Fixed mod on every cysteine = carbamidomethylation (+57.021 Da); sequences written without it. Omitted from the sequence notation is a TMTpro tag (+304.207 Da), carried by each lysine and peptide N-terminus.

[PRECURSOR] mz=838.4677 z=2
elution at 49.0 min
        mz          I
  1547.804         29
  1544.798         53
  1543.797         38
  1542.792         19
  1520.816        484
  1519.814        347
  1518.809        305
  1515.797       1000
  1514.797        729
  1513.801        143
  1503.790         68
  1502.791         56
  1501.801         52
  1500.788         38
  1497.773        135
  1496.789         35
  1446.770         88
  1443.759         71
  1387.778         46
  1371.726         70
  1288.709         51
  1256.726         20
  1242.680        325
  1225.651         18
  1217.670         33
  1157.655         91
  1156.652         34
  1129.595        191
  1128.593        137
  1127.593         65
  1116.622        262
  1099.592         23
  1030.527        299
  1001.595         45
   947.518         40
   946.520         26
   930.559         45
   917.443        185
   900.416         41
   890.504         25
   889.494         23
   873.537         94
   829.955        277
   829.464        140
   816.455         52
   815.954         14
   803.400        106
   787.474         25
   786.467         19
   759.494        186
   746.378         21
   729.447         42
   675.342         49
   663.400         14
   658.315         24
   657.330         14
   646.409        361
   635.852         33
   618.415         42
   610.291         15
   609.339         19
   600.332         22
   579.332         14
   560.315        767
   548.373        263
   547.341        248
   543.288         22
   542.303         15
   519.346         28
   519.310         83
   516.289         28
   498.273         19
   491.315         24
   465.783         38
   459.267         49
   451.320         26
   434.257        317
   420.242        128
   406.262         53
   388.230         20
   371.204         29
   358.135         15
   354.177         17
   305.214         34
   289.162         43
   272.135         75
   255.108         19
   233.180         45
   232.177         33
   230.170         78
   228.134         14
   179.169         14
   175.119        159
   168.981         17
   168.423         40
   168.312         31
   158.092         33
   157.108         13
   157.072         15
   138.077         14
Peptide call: ELVLNGADTAVNR
Conf.: almost certain, 99%
Formula: C65[13C]7H123N19[15N]2O24; Mass error: -1.0 ppm; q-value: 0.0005; Measured neutral mass: 1674.921 Da; Order not fixed by the main ion series: none
Identified fragments: y(1) 175.119, y(2) 289.162, y(3) 388.230, y(4) 459.267, y(5) 560.315, y(6) 675.342, y(7) 746.378, y(8) 803.400, y(9) 917.443, y(10) 1030.527, y(11) 1129.595, y(12) 1242.680, b(1) 434.257, b(2) 547.341, b(3) 646.409, b(4) 759.494, b(5) 873.537, b(6) 930.559, b(7) 1001.595, b(8) 1116.622, b(9) 1217.670, b(10) 1288.709, b(11) 1387.778, y(1)-H2O 157.108, y(1)-NH3 158.092, y(2)-NH3 272.135, y(3)-NH3 371.204, y(5)-H2O 542.303, y(5)-NH3 543.288, y(6)-H2O 657.330, y(6)-NH3 658.315, y(9)-NH3 900.416, y(12)-NH3 1225.651, b(8)-NH3 1099.592, a(1) 406.262, a(2) 519.346, a(3) 618.415, parent-H2O++ 829.464, parent-NH3++ 829.955, internal LN 228.134, internal NGAD 358.135, cleaved tag 305.214

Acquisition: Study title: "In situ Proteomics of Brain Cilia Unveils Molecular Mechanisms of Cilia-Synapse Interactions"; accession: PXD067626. This one is from Mus musculus. Proteins were proteolysed with trypsin. Spectra were acquired by HCD fragmentation.